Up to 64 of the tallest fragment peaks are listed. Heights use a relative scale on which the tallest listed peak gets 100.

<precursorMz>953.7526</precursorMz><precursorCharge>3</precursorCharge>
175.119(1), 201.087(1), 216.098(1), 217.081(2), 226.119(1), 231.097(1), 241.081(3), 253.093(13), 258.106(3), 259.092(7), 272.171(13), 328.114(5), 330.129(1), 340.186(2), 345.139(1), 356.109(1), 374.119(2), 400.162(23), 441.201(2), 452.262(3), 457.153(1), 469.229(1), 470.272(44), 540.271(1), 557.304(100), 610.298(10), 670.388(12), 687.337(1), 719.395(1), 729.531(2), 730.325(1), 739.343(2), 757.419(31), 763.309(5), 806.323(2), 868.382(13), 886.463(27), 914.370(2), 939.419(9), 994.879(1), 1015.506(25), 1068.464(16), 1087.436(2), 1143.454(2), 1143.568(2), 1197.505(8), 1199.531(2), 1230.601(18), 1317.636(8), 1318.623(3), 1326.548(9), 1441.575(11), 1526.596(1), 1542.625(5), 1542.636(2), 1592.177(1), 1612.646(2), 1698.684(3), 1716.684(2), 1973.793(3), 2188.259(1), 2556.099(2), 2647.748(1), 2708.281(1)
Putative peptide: DHFPIEEAEEEDTSSQEESISPTPR
Certainty: 99%
Could also be: -
Formula: C119H179N31O51
Error: -0.2 ppm
Explained intensity: 91%
Cleavages seen: 21 of 24
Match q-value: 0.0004
Source protein: Protein TANC1 (Tanc1, Q0VGY8)
Protein positions: 1449-1473
Neutral mass: 2858.236 Da
Marked peaks: 175.12 [y1], 272.17 [y2], 470.27 [y4], 557.30 [y5], 670.39 [y6], 757.42 [y7], 886.46 [y8], 1015.51 [y9], 1143.57 [y10], 1230.60 [y11], 1317.64 [y12], 253.09 [b2], 400.16 [b3], 610.30 [b5], 739.34 [b6], 868.38 [b7], 939.42 [b8], 1068.46 [b9], 1197.51 [b10], 1326.55 [b11], 1441.58 [b12], 1542.63 [b13], 1716.68 [b15], 1973.79 [b17], 452.26 [y4-H2O], 806.32 [b14-H2O++], 1698.68 [b15-H2O], 914.37 [b16-NH3++], 1143.45 [b20-NH3++], 201.09 [internal EA], 216.10 [internal SQ], 217.08 [internal DT], 231.10 [internal EE-CO], 241.08 [internal EE-H2O], 258.11 [internal QE], 259.09 [internal EE], 330.13 [internal EEA], 340.19 [internal PIE], 345.14 [internal SQE], 356.11 [internal EED-H2O], 374.12 [internal EED], 469.23 [internal PIEE]

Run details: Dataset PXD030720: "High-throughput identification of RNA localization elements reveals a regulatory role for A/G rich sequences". The origin of the sample is Mus musculus. Recorded for this sample: material: RNA pull-down eluate from differentiated neuronal cell lysate; extract: desthiobiotinylated RNA affinity purification. For digestion, trypsin was used. For these measurements the instrument was Q Exactive HF. Where isotope peaks gave a fragment's charge, it was converted to its singly charged m/z.